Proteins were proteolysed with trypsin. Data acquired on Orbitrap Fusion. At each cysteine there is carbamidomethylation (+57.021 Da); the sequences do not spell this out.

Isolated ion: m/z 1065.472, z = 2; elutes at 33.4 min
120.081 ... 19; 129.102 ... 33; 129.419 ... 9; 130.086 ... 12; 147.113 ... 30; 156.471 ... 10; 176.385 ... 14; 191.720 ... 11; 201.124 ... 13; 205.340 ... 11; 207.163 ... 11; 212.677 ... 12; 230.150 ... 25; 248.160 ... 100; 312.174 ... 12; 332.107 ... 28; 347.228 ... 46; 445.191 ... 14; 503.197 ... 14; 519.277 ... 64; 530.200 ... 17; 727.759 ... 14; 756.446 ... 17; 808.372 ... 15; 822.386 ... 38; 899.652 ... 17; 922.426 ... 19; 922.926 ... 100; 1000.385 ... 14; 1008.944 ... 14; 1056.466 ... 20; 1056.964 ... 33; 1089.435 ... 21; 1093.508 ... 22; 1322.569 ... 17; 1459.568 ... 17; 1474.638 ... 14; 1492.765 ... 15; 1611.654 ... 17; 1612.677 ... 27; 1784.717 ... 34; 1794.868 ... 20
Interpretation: GGGDGGFFLNDRDSTDGDVTK - probable, 90%
Modifications: none
Molecular formula: C88H132N26O36
Theoretical neutral mass: 2128.9298 Da
Intensity explained: 52%
Precursor neutral mass: 2128.929 Da
Peak labels: immonium F 120.081, y_1-H2O+ 129.102, y_1-NH3+ 130.086, y_1+ 147.113, int VT 201.124, y_2-H2O+ 230.150, y_2+ 248.160, y_3+ 347.228, y_5+ 519.277, b_7-H2O+ 530.200, y_8+ 822.386, y_17++ 922.426, precursor-H2O++ 1056.466, precursor-NH3++ 1056.964, y_10+ 1093.508, y_12+ 1322.569, b_16+ 1611.654